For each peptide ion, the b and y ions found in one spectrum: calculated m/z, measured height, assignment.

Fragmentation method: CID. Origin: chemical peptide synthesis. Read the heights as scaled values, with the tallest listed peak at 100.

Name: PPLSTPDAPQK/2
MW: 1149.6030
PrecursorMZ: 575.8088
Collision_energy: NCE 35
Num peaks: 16
275.17 2 y(2)
308.20 5 b(3)
372.22 15 y(3)
395.23 3 b(4)
443.26 84 y(4)
496.28 9 b(5)
527.28 30 y(10)(2+)
558.29 10 y(5)
655.34 16 y(6)
708.36 100 b(7)
756.39 6 y(7)
779.39 17 b(8)
843.42 20 y(8)
956.50 9 y(9)
1004.50 13 b(10)
1053.56 8 y(10)

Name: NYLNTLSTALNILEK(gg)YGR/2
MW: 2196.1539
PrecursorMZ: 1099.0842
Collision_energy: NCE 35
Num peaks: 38
391.20 12 b(3)
395.20 16 y(3)
505.24 3 b(4)
606.29 6 b(5)
637.34 37 y(4)
696.39 2 y(11)(2+)
719.37 8 b(6)
739.90 2 y(12)(2+)
766.38 49 y(5)
796.44 2 y(13)(2+)
806.40 2 b(7)
846.97 5 y(14)(2+)
879.47 60 y(6)
901.99 2 b(15)(2+)
903.99 14 y(15)(2+)
907.45 4 b(8)
960.53 26 y(16)(2+)
978.49 7 b(9)
983.52 1 b(16)(2+)
992.55 26 y(7)
1012.03 1 b(17)(2+)
1042.06 16 y(17)(2+)
1091.57 2 b(10)
1106.60 58 y(8)
1205.62 4 b(11)
1219.68 61 y(9)
1290.72 53 y(10)
1318.70 20 b(12)
1391.76 45 y(11)
1431.78 5 b(13)
1478.80 100 y(12)
1560.83 6 b(14)
1591.88 23 y(13)
1692.93 13 y(14)
1802.96 8 b(15)
1806.97 10 y(15)
1920.05 1 y(16)
1966.03 10 b(16)

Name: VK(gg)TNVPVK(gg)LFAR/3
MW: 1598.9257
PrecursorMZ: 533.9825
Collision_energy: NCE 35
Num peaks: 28
175.12 5 y(1)
197.12 2 y(3)(2+)
246.16 5 y(2)
328.69 4 b(5)(2+)
342.21 5 b(2)
374.73 14 y(5)(2+)
377.22 6 b(6)(2+)
393.22 20 y(3)
424.26 2 y(6)(2+)
426.75 3 b(7)(2+)
443.26 4 b(3)
472.79 100 y(7)(2+)
506.31 39 y(4)
522.32 39 y(8)(2+)
547.82 5 b(8)(2+)
557.30 12 b(4)
579.34 4 y(9)(2+)
604.36 4 b(9)(2+)
629.87 9 y(10)(2+)
656.37 62 b(5)
677.90 7 b(10)(2+)
713.41 6 b(11)(2+)
748.45 23 y(5)
750.94 5 y(11)(2+)
753.43 2 b(6)
847.51 5 y(6)
852.49 7 b(7)
944.57 13 y(7)

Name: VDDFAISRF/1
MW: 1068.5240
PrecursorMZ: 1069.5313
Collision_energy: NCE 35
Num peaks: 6
548.24 2 b(5)
593.34 15 y(5)
661.32 1 b(6)
740.41 97 y(6)
855.44 100 y(7)
904.45 11 b(8)

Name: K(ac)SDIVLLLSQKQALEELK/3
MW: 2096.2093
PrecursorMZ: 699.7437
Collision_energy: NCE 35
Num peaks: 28
258.14 5 b(2)
260.20 3 y(2)
373.17 8 b(3)
389.24 2 y(3)
479.78 2 y(8)(2+)
486.26 4 b(4)
518.28 2 y(4)
570.34 1 b(10)(2+)
585.32 3 b(5)
587.33 5 y(10)(2+)
631.37 3 y(5)
643.87 4 y(11)(2+)
733.93 1 b(13)(2+)
756.95 12 y(13)(2+)
790.47 1 b(14)(2+)
806.49 20 y(14)(2+)
811.49 6 b(7)
830.46 6 y(7)
855.00 2 b(15)(2+)
863.03 20 y(15)(2+)
919.52 3 b(16)(2+)
920.54 100 y(16)(2+)
924.58 3 b(8)
958.56 4 y(8)
964.06 47 y(17)(2+)
1086.62 1 y(9)
1173.65 4 y(10)
1286.73 2 y(11)

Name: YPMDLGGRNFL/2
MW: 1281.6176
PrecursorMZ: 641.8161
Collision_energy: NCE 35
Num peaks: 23
261.12 9 b(2)
279.17 4 y(2)
388.72 3 y(7)(2+)
392.16 6 b(3)
393.21 6 y(3)
446.24 5 y(8)(2+)
502.73 13 b(9)(2+)
507.19 36 b(4)
511.76 30 y(9)(2+)
549.31 3 y(4)
560.28 100 y(10)(2+)
576.27 71 b(10)(2+)
606.34 28 y(5)
620.27 34 b(5)
663.36 92 y(6)
677.30 5 b(6)
776.44 57 y(7)
890.42 8 b(8)
891.47 47 y(8)
1004.46 6 b(9)
1022.51 48 y(9)
1119.56 6 y(10)
1151.53 4 b(10)

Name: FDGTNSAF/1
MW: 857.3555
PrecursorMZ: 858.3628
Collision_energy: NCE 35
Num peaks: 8
421.17 5 b(4)
438.20 5 y(4)
535.21 23 b(5)
539.25 3 y(5)
596.27 11 y(6)
622.25 18 b(6)
693.28 100 b(7)
711.29 5 y(7)

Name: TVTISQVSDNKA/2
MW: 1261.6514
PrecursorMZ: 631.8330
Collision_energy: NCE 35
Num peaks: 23
201.12 17 b(2)
218.15 6 y(2)
302.17 16 b(3)
317.16 2 y(6)(2+)
332.19 11 y(3)
381.19 2 y(7)(2+)
415.26 15 b(4)
424.71 3 y(8)(2+)
447.22 33 y(4)
481.25 5 y(9)(2+)
502.29 12 b(5)
531.77 65 y(10)(2+)
534.25 77 y(5)
581.31 7 y(11)(2+)
587.31 64 b(11)(2+)
729.41 50 b(7)
761.38 19 y(7)
816.45 20 b(8)
848.41 72 y(8)
931.47 14 b(9)
961.49 24 y(9)
1045.52 27 b(10)
1062.54 100 y(10)

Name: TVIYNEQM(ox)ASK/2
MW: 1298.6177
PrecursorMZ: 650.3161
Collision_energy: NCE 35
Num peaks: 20
201.12 6 b(2)
234.14 6 y(2)
305.18 6 y(3)
314.21 12 b(3)
355.16 4 y(6)(2+)
452.22 8 y(4)
477.27 12 b(4)
493.72 15 y(8)(2+)
550.26 100 y(9)(2+)
580.28 31 y(5)
591.31 8 b(5)
709.32 12 y(6)
720.36 4 b(6)
823.36 50 y(7)
848.41 4 b(7)
986.42 56 y(8)
995.45 4 b(8)
1066.49 6 b(9)
1099.51 42 y(9)
1153.52 8 b(10)

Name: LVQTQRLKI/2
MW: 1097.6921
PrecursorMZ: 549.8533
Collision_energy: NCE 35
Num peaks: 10
260.20 13 y(2)
341.22 3 b(3)
363.72 2 b(6)(2+)
373.28 5 y(3)
420.26 5 b(7)(2+)
484.31 12 b(8)(2+)
493.31 51 y(8)(2+)
726.43 43 b(6)
839.51 100 b(7)
967.60 6 b(8)

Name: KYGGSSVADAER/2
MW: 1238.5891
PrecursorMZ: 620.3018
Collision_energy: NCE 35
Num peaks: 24
175.12 2 y(1)
292.17 8 b(2)
304.16 1 y(2)
340.17 3 b(7)(2+)
349.19 1 b(3)
375.20 50 y(3)
406.21 2 b(4)
490.23 7 y(4)
493.24 3 b(5)
533.25 2 b(11)(2+)
556.25 19 y(11)(2+)
561.26 25 y(5)
580.27 3 b(6)
660.33 11 y(6)
679.34 6 b(7)
747.36 19 y(7)
750.38 4 b(8)
834.40 10 y(8)
865.41 51 b(9)
891.42 14 y(9)
936.44 2 b(10)
948.44 100 y(10)
1065.48 10 b(11)
1111.50 95 y(11)

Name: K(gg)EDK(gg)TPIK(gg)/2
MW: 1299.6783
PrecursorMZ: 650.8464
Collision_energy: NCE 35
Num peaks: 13
261.16 32 y(1)
372.19 4 b(2)
374.24 2 y(2)
407.74 2 y(5)(2+)
471.29 38 y(3)
487.21 8 b(3)
520.77 5 b(7)(2+)
572.34 100 y(4)
729.35 16 b(4)
814.48 8 y(5)
830.40 32 b(5)
929.51 4 y(6)
1040.54 26 b(7)

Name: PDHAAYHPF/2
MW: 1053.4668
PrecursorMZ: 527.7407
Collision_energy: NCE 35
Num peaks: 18
213.09 3 b(2)
263.14 68 y(2)
350.15 9 b(3)
353.17 2 y(6)(2+)
396.67 6 b(7)(2+)
400.20 7 y(3)
421.18 8 b(4)
421.70 100 y(7)(2+)
445.20 12 b(8)(2+)
479.21 13 y(8)(2+)
492.22 11 b(5)
563.26 10 y(4)
634.30 21 y(5)
655.28 12 b(6)
705.34 26 y(6)
792.34 68 b(7)
842.39 13 y(7)
957.42 2 y(8)